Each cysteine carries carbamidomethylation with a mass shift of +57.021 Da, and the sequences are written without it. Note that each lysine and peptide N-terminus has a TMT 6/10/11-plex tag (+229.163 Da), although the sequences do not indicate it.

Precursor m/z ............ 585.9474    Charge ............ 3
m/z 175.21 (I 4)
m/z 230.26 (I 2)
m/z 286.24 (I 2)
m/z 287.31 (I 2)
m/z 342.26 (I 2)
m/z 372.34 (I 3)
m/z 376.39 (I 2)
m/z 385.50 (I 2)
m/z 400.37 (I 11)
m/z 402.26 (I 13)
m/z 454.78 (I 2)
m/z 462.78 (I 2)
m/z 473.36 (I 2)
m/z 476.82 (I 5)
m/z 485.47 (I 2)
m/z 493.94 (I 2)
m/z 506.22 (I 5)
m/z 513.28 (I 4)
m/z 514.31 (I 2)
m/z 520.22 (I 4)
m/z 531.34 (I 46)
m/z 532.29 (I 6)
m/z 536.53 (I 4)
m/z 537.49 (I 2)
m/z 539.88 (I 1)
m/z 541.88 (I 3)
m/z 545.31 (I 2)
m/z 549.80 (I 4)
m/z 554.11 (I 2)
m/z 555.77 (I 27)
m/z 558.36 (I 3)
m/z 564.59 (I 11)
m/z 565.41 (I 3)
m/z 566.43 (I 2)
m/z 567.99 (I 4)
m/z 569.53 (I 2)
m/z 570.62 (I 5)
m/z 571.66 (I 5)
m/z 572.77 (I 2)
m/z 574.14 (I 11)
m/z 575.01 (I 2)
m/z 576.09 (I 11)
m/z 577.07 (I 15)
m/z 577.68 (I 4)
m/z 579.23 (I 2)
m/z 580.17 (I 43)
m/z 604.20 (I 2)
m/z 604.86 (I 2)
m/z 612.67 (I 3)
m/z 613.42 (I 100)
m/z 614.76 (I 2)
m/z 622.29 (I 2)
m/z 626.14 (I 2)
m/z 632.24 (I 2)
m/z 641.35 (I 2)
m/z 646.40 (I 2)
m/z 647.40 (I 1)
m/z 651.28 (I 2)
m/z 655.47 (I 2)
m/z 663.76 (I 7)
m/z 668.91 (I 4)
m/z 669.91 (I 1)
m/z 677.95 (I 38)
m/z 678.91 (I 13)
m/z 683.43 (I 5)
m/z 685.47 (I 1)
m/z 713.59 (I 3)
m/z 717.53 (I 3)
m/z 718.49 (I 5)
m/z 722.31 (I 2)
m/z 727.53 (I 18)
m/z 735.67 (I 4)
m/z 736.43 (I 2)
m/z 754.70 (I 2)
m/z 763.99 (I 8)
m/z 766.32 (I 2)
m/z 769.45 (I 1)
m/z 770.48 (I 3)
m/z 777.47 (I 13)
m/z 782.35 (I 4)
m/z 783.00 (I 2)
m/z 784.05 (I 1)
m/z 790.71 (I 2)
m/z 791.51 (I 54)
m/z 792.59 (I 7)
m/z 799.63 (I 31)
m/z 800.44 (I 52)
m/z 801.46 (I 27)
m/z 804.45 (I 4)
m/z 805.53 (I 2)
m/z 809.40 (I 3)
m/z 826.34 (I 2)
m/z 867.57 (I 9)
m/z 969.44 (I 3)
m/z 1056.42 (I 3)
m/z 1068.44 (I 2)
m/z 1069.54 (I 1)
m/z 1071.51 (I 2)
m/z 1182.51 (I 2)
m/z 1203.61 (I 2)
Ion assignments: none made
Matches: no confident match

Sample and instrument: Derived from Homo sapiens. The digesting enzyme was trypsin. MS instrument: Orbitrap Fusion Lumos | fragmentation: CID. Fragment tolerance: 0.5 m/z.